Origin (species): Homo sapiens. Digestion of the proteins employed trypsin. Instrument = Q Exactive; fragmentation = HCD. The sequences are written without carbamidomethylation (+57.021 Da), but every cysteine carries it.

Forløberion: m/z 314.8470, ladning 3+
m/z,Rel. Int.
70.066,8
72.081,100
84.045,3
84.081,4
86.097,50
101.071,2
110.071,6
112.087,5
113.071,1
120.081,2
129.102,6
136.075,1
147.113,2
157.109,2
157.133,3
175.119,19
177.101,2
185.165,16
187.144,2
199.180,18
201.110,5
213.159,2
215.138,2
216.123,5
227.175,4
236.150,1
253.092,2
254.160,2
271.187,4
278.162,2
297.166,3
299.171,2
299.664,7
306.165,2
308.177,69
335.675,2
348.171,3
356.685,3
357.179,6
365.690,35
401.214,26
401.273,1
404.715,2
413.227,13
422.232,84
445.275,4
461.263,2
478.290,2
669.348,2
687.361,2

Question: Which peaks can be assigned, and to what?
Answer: y1 at 175.119, y3 at 478.290, y4 2+ at 308.177, y5 2+ at 365.690, y6 2+ at 422.232, b2 at 213.159, y1-H2O at 157.109, y3-NH3 at 461.263, y4-NH3 2+ at 299.664, y5-H2O 2+ at 356.685, y5-NH3 2+ at 357.179, y6-H2O 2+ at 413.227, a2 at 185.165, int. DH at 253.092, imm. V at 72.081, imm. L/I at 86.097, imm. H at 110.071, imm. R-NH3 at 112.087, imm. F at 120.081

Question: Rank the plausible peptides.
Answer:
1. VLDHFRR - 98%

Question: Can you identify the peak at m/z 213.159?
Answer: m/z 213.159 represents b2, namely the first 2 residues (VL), charge 1+.

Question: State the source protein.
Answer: Structural maintenance of chromosomes protein 3 (SMC3, Q9UQE7), residues 515 to 521.

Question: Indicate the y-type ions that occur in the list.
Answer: y1, y3, y4, y5 and y6.